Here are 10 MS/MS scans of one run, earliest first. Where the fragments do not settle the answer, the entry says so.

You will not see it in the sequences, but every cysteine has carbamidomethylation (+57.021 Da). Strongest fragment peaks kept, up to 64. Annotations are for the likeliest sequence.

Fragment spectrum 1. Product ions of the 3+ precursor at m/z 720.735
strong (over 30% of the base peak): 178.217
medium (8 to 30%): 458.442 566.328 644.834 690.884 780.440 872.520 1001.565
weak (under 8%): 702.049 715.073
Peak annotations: y11++ (690.884), b8+ (780.440), y8+ (872.520), y9+ (1001.565)
Proposed peptide: AAVGRPLDK(+114.04)HEGALETLLR
Estimated confidence: weak

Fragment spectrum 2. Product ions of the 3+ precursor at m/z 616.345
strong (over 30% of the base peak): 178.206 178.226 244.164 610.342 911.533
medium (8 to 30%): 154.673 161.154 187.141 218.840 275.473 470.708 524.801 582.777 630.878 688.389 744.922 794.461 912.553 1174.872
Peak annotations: y2+ (244.164), y9++ (524.801), parent-H2O+++ (610.342), y11++ (630.878), y12++ (688.389), y13++ (744.922), y14++ (794.461), y8+ (911.533)
Proposed peptide: QMVIDVLHPGK(+114.04)ATVPK
Estimated confidence: strong
Molecular formula: C82H139N23O23S
Explained intensity: 42%

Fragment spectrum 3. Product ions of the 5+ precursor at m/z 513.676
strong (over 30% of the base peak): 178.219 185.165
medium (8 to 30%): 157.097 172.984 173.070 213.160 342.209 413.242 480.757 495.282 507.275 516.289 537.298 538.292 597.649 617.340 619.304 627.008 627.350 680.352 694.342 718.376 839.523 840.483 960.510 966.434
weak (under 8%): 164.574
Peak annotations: a2+ (185.165), b2+ (213.160), b3+ (342.209), b4+ (413.242), y7++ (480.757), y8++ (537.298), y5+ (619.304), y15+++ (627.008), y16+++ (680.352), y6+ (718.376), y7+ (960.510)
Proposed peptide: LVEALCAEHQINLIK(+114.04)VDDNKK
Estimated confidence: strong
Molecular formula: C110H186N32O36S
Explained intensity: 41%

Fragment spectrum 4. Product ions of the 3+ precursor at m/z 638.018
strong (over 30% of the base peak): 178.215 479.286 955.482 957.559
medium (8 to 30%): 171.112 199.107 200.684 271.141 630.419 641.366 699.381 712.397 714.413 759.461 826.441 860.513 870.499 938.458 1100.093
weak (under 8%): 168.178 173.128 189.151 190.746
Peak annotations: internal-GI (171.112), internal-PT (199.107), y9++ (479.286), y6+ (630.419), b5+ (641.366), b6+ (712.397), y7+ (759.461), b7+ (826.441), y8+ (860.513), b8-NH3+ (938.458), b8+ (955.482), y9+ (957.559)
Proposed peptide: LK(+114.04)GIDANEPTEGSILLK
Estimated confidence: strong
Molecular formula: C83H142N22O29
Explained intensity: 67%

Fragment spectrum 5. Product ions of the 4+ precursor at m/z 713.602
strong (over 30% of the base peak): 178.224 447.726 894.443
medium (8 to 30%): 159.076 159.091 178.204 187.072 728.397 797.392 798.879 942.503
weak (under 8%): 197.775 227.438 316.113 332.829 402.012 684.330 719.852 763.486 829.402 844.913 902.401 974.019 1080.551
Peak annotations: a2+ (159.076), imm W (159.091), b2+ (187.072), b3+ (316.113), y8++ (447.726), y7+ (797.392), b7+ (829.402), y8+ (894.443), b8+ (942.503), y10+ (1080.551)
Proposed peptide: DAETGK(+114.04)ILWQGTEDLSVPGVEHEAR
Estimated confidence: strong
Molecular formula: C122H191N35O44
Explained intensity: 61%

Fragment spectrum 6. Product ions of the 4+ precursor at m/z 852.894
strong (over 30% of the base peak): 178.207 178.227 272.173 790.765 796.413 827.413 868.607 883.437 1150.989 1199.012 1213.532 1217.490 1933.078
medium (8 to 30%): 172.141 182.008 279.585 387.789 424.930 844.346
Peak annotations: y5+ (796.413), y6+ (883.437), b10+ (1217.490)
Proposed peptide: GFSEEHNTWEPEKNLDCPELISEFMK(+114.04)K
Estimated confidence: weak
Next best: GFSEEHNTWEPEKNLDCPELISEFMKK(+114.04) (very weak)
The peaks do not settle the modification site.

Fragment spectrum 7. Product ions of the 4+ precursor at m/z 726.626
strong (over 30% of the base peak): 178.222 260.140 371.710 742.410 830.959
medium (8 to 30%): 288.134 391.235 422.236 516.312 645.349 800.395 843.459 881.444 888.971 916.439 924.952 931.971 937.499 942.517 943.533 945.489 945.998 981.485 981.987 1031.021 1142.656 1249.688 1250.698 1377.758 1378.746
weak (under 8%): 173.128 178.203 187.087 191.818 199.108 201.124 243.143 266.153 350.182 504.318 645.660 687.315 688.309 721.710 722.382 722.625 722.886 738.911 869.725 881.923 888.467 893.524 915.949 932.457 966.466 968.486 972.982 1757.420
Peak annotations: internal-SI-CO (173.128), internal-TP (199.108), internal-SI (201.124), y6++ (371.710), y7++ (422.236), y4+ (516.312), y5+ (645.349), b5+ (687.315), parent-NH3++++ (722.382), y6+ (742.410), b6+ (800.395), y7+ (843.459), b14-H2O++ (915.949), b14-NH3++ (916.439), b14++ (924.952), y8+ (942.517), b15-NH3++ (972.982), b15++ (981.485), b15++ M+1 (981.987), b16++ (1031.021), y10+ (1142.656)
Proposed peptide: KQDEWIKFDDDK(+114.04)VSIVTPEDILR
Estimated confidence: weak
Next best: KQDEWIK(+114.04)FDDDKVSIVTPEDILR (very weak)
The peaks do not settle the modification site.

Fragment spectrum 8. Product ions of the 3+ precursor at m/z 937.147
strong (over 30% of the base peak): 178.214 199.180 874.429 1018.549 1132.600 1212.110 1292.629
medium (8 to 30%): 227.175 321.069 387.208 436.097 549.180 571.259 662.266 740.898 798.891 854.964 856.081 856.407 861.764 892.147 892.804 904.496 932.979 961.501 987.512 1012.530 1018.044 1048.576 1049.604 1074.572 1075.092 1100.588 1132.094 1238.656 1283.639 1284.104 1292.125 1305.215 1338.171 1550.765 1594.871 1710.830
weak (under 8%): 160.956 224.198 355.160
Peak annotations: a2+ (199.180), b2+ (227.175), internal-CC (321.069), b3+ (387.208), internal-CCD (436.097), internal-ICCD (549.180), b5+ (662.266), y9-H2O+ (856.407), y9+ (874.429), y17++ (961.501), y10+ (987.512), y18++ (1018.044), y18++ M+1 (1018.549), y19++ (1074.572), y11+ (1100.588), y20++ (1132.094), y20++ M+1 (1132.600), y21++ (1212.110), y22-NH3++ (1283.639), y22++ (1292.125), y22++ M+1 (1292.629)
Proposed peptide: LICCDILDVLDK(+114.04)HLIPAANTGESK
Estimated confidence: strong
Molecular formula: C120H201N33O40S2
Explained intensity: 62%

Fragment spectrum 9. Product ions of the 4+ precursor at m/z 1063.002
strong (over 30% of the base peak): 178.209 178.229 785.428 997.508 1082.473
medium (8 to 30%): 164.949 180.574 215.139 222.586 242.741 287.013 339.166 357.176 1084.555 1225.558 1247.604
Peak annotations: a2+ (215.139), b3-H2O+ (339.166), b3+ (357.176), y7+ (785.428), y9+ (997.508), y18++ (1082.473), y10+ (1084.555), y11+ (1247.604)
Proposed peptide: EINISFIPHESQVYTLDVPDAFYYCYSPDPGNAK(+114.04)GK
Estimated confidence: weak

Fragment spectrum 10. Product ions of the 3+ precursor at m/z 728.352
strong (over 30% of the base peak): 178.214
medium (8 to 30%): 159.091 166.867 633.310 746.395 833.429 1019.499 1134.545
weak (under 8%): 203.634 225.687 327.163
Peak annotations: imm W (159.091), y5+ (633.310), y6+ (746.395), y7+ (833.429), y8+ (1019.499), y9+ (1134.545)
Proposed peptide: QSK(+114.04)MAEFLDWSLCNLAR
Estimated confidence: strong
Molecular formula: C94H147N27O29S2
Explained intensity: 39%

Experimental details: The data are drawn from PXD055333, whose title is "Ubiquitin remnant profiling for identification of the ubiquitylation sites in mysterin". Sample: Homo sapiens. Protease for the digest: trypsin. The instrument in this experiment was Orbitrap Fusion Lumos; ions were fragmented by HCD.